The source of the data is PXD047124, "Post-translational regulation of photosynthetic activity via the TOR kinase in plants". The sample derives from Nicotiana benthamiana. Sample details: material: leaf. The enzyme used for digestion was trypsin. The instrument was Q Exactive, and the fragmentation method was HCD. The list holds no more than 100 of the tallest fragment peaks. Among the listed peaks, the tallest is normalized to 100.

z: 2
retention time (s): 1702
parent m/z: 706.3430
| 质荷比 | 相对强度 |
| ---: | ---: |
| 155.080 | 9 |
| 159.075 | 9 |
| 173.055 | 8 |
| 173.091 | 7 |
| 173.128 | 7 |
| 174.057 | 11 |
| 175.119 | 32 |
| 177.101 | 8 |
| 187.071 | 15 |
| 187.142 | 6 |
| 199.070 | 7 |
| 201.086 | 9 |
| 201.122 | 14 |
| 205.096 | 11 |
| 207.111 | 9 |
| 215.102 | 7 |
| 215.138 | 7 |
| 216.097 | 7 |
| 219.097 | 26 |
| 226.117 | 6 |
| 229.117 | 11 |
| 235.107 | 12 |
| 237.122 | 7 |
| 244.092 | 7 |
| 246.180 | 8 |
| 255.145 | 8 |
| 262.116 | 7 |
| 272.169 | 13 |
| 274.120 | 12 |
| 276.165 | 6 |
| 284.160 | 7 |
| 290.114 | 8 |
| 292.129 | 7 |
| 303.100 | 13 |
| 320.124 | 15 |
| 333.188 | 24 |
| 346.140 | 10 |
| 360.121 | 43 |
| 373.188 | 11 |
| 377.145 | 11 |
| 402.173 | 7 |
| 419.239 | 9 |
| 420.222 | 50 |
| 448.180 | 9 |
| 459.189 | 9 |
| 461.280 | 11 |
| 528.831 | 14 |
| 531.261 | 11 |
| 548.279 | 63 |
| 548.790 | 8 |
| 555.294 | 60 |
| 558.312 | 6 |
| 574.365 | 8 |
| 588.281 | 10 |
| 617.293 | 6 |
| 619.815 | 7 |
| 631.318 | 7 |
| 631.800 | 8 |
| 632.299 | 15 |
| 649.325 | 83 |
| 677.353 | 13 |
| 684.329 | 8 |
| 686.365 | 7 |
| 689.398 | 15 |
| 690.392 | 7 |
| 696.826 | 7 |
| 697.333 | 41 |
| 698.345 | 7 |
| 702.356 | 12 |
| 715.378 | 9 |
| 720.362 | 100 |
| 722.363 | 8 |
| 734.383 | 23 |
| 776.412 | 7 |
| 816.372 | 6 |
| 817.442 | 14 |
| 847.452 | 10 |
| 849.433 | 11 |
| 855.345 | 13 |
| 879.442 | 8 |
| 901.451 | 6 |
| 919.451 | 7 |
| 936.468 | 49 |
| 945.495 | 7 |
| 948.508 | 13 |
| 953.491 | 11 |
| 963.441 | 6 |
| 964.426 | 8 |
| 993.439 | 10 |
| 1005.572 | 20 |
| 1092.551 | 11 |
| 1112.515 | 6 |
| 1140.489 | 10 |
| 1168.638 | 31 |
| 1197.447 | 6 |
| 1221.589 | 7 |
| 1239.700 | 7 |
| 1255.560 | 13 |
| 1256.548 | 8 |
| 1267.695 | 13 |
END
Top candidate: (+42.01)-MEGVSYQRFPR
Confidence in the match: 99%
PTMs: acetylation on the N-terminus | Elemental formula: C62H94N18O18S | Precursor error: +0.0 ppm | Intensity explained: 25% | Backbone bonds with an ion: 7 of 10 | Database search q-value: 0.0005 | Residues the ladder does not order: S5-R8
Annotated peaks:
b1	174.057
y1	175.119
y2-NH3	255.145
y2	272.169
b2	303.100
b3	360.121
y3	419.239
b4	459.189
y9++	555.294
y4-NH3	558.312
y10++	619.815
y5-NH3	686.365
precursor-H2O++	697.333
y6-NH3	849.433
y7-NH3	936.468
y7	953.491
b8	993.439
y9-NH3	1092.551
y10-NH3	1221.589